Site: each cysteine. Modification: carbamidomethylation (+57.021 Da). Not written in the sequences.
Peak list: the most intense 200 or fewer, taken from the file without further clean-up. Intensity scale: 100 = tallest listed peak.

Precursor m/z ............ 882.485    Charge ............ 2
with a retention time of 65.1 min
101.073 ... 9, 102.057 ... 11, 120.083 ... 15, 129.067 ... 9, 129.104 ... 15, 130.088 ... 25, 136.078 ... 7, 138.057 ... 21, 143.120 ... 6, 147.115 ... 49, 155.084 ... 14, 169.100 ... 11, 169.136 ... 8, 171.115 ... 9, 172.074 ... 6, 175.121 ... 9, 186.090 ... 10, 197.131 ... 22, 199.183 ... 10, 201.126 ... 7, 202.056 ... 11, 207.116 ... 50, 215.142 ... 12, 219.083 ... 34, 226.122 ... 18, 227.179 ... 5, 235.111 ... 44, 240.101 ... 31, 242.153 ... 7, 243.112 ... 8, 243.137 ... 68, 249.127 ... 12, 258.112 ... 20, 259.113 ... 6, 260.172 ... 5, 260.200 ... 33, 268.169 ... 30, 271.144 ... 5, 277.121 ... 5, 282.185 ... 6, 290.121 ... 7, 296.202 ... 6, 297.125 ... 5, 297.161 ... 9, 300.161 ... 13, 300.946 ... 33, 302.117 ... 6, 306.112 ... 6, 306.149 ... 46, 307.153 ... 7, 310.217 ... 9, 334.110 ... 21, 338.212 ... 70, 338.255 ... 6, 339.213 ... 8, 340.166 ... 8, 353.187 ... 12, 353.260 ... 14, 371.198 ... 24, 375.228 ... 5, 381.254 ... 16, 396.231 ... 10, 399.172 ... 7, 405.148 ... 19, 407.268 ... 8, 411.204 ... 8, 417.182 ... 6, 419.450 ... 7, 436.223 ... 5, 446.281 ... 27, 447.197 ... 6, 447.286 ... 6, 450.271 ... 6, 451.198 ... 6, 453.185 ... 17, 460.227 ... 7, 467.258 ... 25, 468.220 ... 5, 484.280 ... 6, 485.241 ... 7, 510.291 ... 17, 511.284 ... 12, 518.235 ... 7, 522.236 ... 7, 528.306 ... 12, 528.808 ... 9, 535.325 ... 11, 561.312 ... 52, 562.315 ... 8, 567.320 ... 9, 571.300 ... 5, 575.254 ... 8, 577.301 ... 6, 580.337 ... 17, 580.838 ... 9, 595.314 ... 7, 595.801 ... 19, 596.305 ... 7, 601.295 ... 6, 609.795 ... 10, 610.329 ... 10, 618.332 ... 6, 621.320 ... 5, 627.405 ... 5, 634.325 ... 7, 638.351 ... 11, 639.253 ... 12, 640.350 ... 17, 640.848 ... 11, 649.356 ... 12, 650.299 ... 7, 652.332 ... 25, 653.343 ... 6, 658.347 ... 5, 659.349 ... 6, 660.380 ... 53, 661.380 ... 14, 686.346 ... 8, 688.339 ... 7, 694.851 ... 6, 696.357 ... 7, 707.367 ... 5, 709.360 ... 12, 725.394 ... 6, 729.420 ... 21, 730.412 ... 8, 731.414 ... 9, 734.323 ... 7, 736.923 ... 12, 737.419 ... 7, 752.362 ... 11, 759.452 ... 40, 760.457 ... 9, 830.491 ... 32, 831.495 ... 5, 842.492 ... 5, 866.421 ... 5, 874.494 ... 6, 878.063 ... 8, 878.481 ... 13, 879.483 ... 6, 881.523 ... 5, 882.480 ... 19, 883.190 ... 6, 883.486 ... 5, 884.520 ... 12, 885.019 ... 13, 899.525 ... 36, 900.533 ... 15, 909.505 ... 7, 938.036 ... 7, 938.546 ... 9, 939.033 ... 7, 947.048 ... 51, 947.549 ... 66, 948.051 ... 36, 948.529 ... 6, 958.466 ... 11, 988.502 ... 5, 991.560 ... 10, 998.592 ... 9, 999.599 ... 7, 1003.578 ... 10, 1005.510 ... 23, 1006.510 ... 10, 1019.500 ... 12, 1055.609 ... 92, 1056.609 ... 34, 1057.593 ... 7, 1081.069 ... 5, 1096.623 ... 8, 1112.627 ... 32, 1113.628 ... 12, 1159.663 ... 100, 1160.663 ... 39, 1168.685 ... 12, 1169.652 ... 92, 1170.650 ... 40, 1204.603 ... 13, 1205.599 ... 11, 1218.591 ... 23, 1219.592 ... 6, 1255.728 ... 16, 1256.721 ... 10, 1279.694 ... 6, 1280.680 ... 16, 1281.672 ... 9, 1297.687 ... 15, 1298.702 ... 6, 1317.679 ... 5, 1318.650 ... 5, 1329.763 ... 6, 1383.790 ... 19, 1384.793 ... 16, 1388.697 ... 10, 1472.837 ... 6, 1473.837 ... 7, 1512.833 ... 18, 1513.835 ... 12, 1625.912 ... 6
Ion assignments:
mz,ion
147.115,y1 +K
260.200,y2 +I
446.281,y3 +W
561.312,y4 +D
660.380,y5 +V
759.452,y6 +V
830.491,y7 +A
1055.609,y9 +PQ
528.306,y9++
1112.627,y10 +G
1169.652,y11 +G
649.356,y12++ +Q
338.212,b3 +(-17.03)-QIL
467.258,b4 +E
595.314,b5 +Q
652.332,b6 +G
709.360,b7 +G
1005.510,b10 +PQA
129.104,y1-H2O
130.088,y1-NH3
1279.694,y12-H2O
1280.680,y12-NH3
640.350,y12-H2O++
207.116,b2-H2O
577.301,b5-H2O
634.325,b6-H2O
197.131,a2
310.217,a3
567.320,a5
882.480,precursor++
243.112,int. QGG
297.161,int. PQA
340.166,int. QGGP
353.187,int. LEQ-H2O
371.198,int. LEQ
396.231,int. PQAV
484.280,int. ILEQ
610.329,int. PQAVVD
101.073,Imm-Q
102.057,Imm-E
339.213,b3 isotope
447.286,y3 isotope
528.808,y9++ isotope
562.315,y4 isotope
640.848,y12-H2O++ isotope
661.380,y5 isotope
760.457,y6 isotope
831.495,y7 isotope
1006.510,b10 isotope
1056.609,y9 isotope
1113.628,y10 isotope
1170.650,y11 isotope
1281.672,y12-NH3 isotope
Suggested sequence: (-17.03)-QILEQGGPQAVVDWIK
Match confidence: 99%
Modifications: cyclisation to pyroglutamate on the N-terminus
Molecular formula: C81H126N20O24
Calculated monoisotopic mass: 1762.9254 Da
Backbone bonds with an ion: 12 of 15
Residues whose order the peaks leave open: Q1-L3, P8-Q9
Looks chimeric with: SFAM(+15.99)ADLPGLIEGASLGVGLGHQFLK/3 at m/z 882.15, with b2 235.111, b3 306.149, y3 407.268, b4 453.185, b6 639.253, y8 899.525, y9 998.592, b10 1019.500, y12 1255.728, b13 1318.650, y14 1383.790, y15 1512.833, y16 1625.912

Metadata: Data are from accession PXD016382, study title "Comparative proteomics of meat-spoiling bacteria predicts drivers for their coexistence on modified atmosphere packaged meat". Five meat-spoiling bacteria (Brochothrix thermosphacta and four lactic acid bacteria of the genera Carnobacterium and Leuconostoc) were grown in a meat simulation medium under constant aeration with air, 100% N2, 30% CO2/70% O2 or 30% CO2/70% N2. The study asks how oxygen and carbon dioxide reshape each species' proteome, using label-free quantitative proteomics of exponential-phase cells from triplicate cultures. Sample conditions: material: bacterial cells; medium: meat simulation medium; time: exponential growth phase. Protease used: trypsin. Which instrument and fragmentation? Q Exactive HF-X and HCD.